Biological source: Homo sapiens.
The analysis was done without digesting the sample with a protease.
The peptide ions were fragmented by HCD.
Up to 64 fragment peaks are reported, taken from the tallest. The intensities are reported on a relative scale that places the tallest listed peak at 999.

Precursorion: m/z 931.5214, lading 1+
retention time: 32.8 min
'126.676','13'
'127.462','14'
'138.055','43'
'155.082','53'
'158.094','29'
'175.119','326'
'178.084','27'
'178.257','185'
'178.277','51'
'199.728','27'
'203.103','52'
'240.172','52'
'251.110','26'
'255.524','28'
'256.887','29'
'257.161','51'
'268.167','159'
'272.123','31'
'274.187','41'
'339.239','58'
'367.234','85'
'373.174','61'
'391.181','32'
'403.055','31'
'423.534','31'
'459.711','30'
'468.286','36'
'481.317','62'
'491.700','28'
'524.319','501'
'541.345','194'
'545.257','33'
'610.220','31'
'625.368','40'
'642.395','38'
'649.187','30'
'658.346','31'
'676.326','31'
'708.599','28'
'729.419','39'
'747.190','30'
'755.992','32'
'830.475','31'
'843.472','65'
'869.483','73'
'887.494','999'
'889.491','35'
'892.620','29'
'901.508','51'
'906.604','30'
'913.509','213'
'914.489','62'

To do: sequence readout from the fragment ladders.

Precursor record: m/z 931.5214 | charge 1+ | neutral mass 930.514 Da.

Reading from the C-terminal end, the y series starts at water plus a proton (19.018):
y1 175.119: +156.101 = R
y2 274.187: +99.068 = V
y? 541.345: +267.158 = an unresolved gap
y? 642.395: +101.050 = T
y? 729.419: +87.024 = S
y? 830.475: +101.056 = T
Interval from the last y ion to the full peptide (MH+): 101.05 = T

Here is the b series, read from the N-terminus and starting from a proton (1.007):
b2 203.103: +202.096 = maybe A + M, or C + V, or T + T; order not shown
b4 391.181: +188.078 = maybe G + M, or S + T; order not shown
b6 545.257: +154.076 = maybe G + P; order not shown
b7 658.346: +113.089 = L/I
Delta mass, final b ion to full peptide (MH+ minus water): 255.16 = maybe R + V; order not shown

Reading, N- to C-terminus: TTST[154.076]LVR (unresolved stretches are given as masses). Each L may be isoleucine.

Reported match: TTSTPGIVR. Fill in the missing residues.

154.076 Da is PG, whose residues add up to 154.074.
Its calculated mass is 930.513 Da, and the precursor gives 930.514.

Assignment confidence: secure, 99%
Assigned peaks:
175.119: y1
203.103: b2
268.167: internal PGI
274.187: y2
367.234: internal PGIV
373.174: b4-18
391.181: b4
524.319: y5-17
541.345: y5
545.257: b6
625.368: y6-17
642.395: y6
658.346: b7
729.419: y7
830.475: y8
913.509: prec-18
914.489: prec-17